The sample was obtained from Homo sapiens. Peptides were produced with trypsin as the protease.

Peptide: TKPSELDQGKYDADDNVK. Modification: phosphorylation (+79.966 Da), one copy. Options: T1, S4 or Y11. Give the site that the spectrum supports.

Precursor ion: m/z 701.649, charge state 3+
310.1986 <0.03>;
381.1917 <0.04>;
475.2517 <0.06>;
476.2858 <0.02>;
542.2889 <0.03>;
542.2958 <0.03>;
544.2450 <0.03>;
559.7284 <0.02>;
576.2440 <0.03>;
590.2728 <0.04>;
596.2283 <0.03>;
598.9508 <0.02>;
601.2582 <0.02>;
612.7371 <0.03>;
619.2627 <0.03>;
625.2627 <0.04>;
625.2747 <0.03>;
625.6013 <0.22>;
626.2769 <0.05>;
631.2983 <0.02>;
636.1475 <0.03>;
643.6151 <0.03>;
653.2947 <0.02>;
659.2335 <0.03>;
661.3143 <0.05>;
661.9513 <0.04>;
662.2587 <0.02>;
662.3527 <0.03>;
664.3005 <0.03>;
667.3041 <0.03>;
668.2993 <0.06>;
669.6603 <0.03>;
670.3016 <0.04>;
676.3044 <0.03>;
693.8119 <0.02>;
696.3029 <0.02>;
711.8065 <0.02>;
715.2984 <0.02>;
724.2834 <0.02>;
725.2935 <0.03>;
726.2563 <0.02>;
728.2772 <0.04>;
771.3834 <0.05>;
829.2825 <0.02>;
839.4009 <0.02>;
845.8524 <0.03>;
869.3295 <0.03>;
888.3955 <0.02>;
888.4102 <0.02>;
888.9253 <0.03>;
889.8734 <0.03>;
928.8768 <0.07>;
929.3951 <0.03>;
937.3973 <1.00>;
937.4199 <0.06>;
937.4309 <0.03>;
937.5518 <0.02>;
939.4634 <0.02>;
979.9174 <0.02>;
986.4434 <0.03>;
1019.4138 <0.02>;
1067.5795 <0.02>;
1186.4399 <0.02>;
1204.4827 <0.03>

The site is Y11: TKPSELDQGKY(ph)DADDNVK. There is a fit between y12 2+ at 724.2834, b7 at 771.3834 and y10 at 1204.4827 and Y11, and none between y12 2+ at 724.2834, b7 at 771.3834 and y10 at 1204.4827 and S4. Putting the modification on Y11 matches b7 at 771.3834, y16 2+ at 937.3973 and y10 at 1204.4827; putting it on T1 does not.

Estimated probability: 99%
Interpreted peaks:
y4: 475.25
y5: 590.27
y16 3+: 625.26
y6: 661.31
b11 2+: 664.30
internal PSELDQ: 670.30
y12-H2O 2+: 715.30
y12 2+: 724.28
b7: 771.38
y16-NH3 2+: 928.88
b16 2+: 929.40
y16 2+: 937.40
y10: 1204.48